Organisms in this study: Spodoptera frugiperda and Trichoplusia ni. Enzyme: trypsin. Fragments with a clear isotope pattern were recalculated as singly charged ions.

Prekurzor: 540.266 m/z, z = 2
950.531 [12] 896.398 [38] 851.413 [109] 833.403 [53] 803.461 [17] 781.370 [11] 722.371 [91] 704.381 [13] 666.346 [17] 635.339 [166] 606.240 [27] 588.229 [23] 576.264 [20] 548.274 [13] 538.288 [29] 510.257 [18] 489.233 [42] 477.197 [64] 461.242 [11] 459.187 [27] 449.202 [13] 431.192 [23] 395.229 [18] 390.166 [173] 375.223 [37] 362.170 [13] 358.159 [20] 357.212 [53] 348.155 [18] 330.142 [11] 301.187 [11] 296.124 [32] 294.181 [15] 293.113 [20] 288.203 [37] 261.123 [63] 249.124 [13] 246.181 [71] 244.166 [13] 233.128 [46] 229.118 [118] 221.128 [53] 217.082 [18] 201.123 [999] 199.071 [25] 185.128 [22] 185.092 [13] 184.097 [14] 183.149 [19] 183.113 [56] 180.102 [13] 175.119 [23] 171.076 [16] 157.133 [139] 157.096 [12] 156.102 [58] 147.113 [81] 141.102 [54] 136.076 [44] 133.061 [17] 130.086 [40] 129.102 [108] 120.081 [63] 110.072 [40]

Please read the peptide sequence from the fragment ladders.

Precursor m/z 540.266, charge 2+, neutral mass 1078.517 Da.

y series, read from the C-terminus, beginning at water plus a proton (19.018):
y1 147.113: +128.095 = K
y2 246.181: +99.068 = V
y3 375.223: +129.042 = E
y4 538.288: +163.065 = Y
y5 635.339: +97.051 = P
y6 722.371: +87.032 = S
y7 851.413: +129.042 = E
Step from the last y ion to MH+: 228.11 = possibly D + L/I, or E + V, or M + P (order not shown)

With a proton (1.007) as the starting point, the b ladder from the N-terminus reads:
b2 229.118: +228.111 = possibly D + L/I, or E + V, or M + P (order not shown)
b3 358.159: +129.041 = E

What the steps support is <228.111>ESPYEVK; they leave the rest open.

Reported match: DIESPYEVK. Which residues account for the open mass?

228.111 Da is DI, whose residues add up to 228.111.
Peptide mass: 1078.518 Da (calculated).

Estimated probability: 99%
Fragment ions:
ion	m/z
y1+ +K	147.113
y2+ +V	246.181
y3+ +E	375.223
y4+ +Y	538.288
y5+ +P	635.339
y6+ +S	722.371
y7+ +E	851.413
b2+ +DI	229.118
b3+ +E	358.159
y1-H2O+	129.102
y1-NH3+	130.086
y3-H2O+	357.212
y7-H2O+	833.403
a2+	201.123
int. SP-CO	157.096
int. SP	185.092
int. ES-H2O	199.071
int. ES	217.082
int. PY-CO	233.128
int. PY	261.123
int. YE	293.113
int. SPY-H2O	330.142
int. SPY	348.155
int. PYE	390.166
int. ESPY	477.197
int. PYEV	489.233
immonium Y	136.076